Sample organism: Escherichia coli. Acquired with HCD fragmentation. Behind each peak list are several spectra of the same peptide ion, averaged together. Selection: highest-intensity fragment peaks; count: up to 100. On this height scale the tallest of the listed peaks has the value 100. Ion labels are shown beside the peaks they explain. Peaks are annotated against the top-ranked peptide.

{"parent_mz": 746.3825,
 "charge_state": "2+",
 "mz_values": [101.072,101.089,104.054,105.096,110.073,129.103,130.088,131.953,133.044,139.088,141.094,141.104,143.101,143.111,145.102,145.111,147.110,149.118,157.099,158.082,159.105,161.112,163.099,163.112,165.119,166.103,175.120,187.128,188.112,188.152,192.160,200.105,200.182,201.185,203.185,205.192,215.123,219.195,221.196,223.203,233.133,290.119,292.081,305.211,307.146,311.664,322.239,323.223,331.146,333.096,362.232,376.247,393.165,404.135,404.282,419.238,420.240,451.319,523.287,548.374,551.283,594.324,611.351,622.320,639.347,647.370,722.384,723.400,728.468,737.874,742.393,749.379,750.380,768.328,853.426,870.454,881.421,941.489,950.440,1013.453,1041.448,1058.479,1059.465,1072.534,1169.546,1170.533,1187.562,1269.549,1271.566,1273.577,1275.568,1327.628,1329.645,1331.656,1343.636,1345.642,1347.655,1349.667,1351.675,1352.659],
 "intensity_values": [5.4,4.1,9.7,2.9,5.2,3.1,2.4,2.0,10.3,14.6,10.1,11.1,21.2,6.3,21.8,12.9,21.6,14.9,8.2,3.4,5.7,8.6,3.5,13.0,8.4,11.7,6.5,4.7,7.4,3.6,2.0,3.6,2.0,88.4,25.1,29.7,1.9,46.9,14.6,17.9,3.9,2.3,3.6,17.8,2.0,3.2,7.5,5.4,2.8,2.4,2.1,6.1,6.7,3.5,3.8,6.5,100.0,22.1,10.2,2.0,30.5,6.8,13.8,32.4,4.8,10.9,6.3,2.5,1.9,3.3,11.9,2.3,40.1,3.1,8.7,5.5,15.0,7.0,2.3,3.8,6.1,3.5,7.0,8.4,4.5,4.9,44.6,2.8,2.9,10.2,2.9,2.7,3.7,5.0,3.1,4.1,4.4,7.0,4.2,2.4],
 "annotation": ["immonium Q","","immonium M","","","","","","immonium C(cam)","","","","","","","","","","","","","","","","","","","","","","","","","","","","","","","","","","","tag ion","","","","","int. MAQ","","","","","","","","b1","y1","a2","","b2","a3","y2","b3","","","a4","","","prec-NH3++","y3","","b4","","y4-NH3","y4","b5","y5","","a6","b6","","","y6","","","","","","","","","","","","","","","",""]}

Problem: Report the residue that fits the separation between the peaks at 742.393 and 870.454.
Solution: Gap 128.061: glutamine (Q), residue mass 128.059.

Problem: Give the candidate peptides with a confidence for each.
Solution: (itraq8)-DMAQMC(cam)K(itraq8)
Match confidence: 0.99
Not ruled out: none in contention

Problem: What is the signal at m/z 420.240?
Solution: The signal at m/z 420.240 is annotated b1: the first residue (D), charge 1+.